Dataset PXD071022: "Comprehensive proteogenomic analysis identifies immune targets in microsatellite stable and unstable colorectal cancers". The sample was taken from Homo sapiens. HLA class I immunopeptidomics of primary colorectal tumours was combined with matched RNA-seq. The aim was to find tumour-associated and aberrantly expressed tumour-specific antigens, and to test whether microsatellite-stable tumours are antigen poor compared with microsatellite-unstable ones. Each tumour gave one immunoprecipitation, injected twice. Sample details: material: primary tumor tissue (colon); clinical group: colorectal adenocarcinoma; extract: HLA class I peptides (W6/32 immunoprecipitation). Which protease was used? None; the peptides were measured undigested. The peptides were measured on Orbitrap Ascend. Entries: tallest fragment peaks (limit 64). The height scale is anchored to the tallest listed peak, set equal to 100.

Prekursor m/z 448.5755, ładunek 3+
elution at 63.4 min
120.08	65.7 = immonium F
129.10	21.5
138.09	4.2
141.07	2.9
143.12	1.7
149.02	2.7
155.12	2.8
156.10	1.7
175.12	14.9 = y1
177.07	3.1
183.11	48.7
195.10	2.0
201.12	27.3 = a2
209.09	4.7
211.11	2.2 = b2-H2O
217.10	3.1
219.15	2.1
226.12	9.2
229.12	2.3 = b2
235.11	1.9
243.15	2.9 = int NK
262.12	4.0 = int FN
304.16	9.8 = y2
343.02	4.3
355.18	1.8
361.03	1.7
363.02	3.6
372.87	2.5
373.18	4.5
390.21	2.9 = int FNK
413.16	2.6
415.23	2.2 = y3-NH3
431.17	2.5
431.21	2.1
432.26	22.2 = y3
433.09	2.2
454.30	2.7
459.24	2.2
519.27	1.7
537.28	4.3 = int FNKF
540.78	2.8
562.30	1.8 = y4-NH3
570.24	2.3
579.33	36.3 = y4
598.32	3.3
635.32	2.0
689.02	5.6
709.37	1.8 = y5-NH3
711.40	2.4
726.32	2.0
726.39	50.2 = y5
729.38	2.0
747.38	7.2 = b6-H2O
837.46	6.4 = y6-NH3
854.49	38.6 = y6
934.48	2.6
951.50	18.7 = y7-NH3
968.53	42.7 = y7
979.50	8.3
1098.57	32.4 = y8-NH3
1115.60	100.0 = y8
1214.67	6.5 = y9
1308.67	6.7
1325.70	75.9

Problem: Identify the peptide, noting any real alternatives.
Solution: EVFNKFFKER (very strong)

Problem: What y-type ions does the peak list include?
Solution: y1, y2, y3, y4, y5, y6, y7, y8 and y9.

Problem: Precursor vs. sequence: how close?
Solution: Error in ppm: +1.0 (calculated m/z 448.5751).

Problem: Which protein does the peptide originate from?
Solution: FACT complex subunit SPT16 (SUPT16H, Q9Y5B9), residues 192 to 201.

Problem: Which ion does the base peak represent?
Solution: m/z 1115.60 is labelled y8, which refers to the last 8 residues (FNKFFKER), charge 1+.